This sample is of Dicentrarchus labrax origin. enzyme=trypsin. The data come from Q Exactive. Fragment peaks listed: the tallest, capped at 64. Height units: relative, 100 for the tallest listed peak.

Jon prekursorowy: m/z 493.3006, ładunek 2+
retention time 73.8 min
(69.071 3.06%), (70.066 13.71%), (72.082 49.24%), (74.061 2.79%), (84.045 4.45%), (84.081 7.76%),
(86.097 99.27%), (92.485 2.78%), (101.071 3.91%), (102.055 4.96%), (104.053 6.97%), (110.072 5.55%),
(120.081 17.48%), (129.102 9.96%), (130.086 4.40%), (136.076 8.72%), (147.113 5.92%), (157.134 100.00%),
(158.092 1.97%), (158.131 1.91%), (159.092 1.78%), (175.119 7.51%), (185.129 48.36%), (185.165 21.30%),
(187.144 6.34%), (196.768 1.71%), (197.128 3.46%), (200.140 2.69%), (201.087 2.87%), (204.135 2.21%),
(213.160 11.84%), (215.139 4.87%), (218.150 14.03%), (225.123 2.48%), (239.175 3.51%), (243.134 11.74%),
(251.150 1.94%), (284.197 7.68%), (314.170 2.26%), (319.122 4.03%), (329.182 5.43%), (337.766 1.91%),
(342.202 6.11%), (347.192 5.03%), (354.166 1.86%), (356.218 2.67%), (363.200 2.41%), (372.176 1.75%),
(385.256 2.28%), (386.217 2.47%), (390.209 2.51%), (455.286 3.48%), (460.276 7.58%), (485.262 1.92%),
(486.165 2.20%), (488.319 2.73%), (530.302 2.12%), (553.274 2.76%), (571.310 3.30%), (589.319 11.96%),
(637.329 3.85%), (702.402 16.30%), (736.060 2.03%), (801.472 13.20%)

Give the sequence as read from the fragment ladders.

Converting the precursor at m/z 493.3006 (2+) to neutral mass gives 984.587 Da.

Starting from water plus a proton (19.018), the y series reads from the C-terminus:
y1 147.113: +128.095 = K
y2 218.150: +71.037 = A
y3 347.192: +129.042 = E
y4 460.276: +113.084 = L/I
y5 589.319: +129.043 = E
y6 702.402: +113.083 = L/I
y7 801.472: +99.070 = V
Spacing between the final y ion and MH+: 184.12 = possibly A + L/I (order not shown)

Beginning at a proton (1.007), read the b ions from the N-terminus:
b2 185.129: +184.122 = possibly A + L/I (order not shown)
b3 284.197: +99.068 = V

Together the steps give [184.122 Da]VLELEAK, with each open stretch written as its mass. Any L could be I.

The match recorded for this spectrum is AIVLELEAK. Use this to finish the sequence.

184.122: AI, 184.121 by calculation
Total: 984.586 Da calculated, 984.587 Da from the precursor.

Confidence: 0.99
Fragment ions: 157.134 [a2], 86.097 [imm(L/I)], 72.082 [imm(V)], 185.129 [b2], 185.165 [internal IV-CO], 702.402 [y6], 218.150 [y2], 801.472 [y7], 589.319 [y5], 213.160 [internal IV], 243.134 [internal LE], 129.102 [y1-H2O], 84.081 [imm(K-NH3)], 284.197 [b3], 460.276 [y4], 342.202 [internal VLE], 147.113 [y1], 329.182 [y3-H2O], 347.192 [y3], 102.055 [imm(E)], 215.139 [internal LE-CO], 84.045 [imm(E-H2O)], 130.086 [y1-NH3], 455.286 [internal IVLE], 571.310 [y5-H2O], 201.087 [internal EA], 200.140 [y2-H2O], 356.218 [internal LEL], 225.123 [internal LE-H2O], 314.170 [internal LEA], 485.262 [internal LELE], 354.166 [internal ELE-H2O], 372.176 [internal ELE]